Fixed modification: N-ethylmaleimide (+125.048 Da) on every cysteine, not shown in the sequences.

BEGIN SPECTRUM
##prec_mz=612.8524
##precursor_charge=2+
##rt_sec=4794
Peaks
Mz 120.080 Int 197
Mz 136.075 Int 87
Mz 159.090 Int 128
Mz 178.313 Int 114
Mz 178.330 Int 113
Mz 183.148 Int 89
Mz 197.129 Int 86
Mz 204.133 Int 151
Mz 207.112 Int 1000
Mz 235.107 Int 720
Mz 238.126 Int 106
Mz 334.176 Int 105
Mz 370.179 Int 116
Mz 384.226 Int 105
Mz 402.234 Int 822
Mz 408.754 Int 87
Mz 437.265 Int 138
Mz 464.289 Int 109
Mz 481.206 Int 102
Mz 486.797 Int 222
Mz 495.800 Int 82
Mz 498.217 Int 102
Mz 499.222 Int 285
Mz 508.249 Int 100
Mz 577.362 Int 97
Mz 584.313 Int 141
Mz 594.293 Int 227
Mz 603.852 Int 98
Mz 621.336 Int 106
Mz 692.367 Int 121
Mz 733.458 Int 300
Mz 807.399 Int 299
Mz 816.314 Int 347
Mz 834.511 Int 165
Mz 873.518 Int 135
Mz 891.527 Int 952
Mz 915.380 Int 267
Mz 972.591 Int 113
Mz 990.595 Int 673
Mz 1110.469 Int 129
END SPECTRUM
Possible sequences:
  SFVGTGVLFLGK: 99%
Chemical formula: C59H93N13O15
Monoisotopic mass: 1223.6914 Da
Intensity explained: 57%
Bond coverage: 7 of 11
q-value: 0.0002
Order taken from the database: S1-F2, G6-V7, F9-L10, G11-K12
Fragment matches: 204.133 (y2), 464.289 (y4), 577.362 (y5), 733.458 (y7), 834.511 (y8), 891.527 (y9), 990.595 (y10), 495.800 (y10^2), 235.107 (b2), 334.176 (b3), 408.754 (y8-H2O^2), 873.518 (y9-H2O), 437.265 (y9-H2O^2), 972.591 (y10-H2O), 486.797 (y10-H2O^2), 207.112 (a2), 603.852 (parent-H2O^2), 120.080 (imm F)

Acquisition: The study's record names Yarrowia lipolytica and Rhodotorula toruloides. The digesting enzyme was trypsin. Precursor fragmentation: HCD.